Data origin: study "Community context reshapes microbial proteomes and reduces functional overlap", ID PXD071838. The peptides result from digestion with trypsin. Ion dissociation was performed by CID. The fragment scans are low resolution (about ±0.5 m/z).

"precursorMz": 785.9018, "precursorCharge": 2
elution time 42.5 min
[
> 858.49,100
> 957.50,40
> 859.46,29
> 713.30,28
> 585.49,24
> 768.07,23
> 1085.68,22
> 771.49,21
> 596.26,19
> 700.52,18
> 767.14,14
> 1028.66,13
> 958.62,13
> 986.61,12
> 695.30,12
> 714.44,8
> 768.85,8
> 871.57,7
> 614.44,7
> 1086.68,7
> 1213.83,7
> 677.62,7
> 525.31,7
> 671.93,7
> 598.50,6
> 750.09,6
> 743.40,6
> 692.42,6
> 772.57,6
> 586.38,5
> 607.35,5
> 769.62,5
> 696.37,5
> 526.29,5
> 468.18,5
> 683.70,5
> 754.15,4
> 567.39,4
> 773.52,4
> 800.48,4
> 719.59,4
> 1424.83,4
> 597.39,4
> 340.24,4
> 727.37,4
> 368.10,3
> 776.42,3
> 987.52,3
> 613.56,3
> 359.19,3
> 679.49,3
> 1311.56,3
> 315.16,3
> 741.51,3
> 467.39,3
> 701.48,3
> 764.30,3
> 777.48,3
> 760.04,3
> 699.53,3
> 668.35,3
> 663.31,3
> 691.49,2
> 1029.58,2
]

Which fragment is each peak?
340.24 (b3-H2O) | 359.19 (y3) | 468.18 (b4-H2O) | 525.31 (b5-H2O) | 567.39 (y5-H2O) | 585.49 (y5) | 596.26 (b6-H2O) | 614.44 (b6) | 671.93 (y13²⁺) | 695.30 (b7-H2O) | 700.52 (y6) | 701.48 (y6 iso1) | 713.30 (b7) | 714.44 (b7 iso1) | 771.49 (y7) | 800.48 (b8) | 858.49 (y8) | 859.46 (y8 iso1) | 871.57 (b9) | 957.50 (y9) | 958.62 (y9 iso1) | 986.61 (b10) | 987.52 (b10 iso1) | 1028.66 (y10) | 1029.58 (y10 iso1) | 1085.68 (y11) | 1086.68 (y11 iso1) | 1213.83 (y12) | 1311.56 (b13)

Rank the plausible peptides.
EVEQGAVSADPEVLK
Estimated probability: 99%
Not ruled out: n/a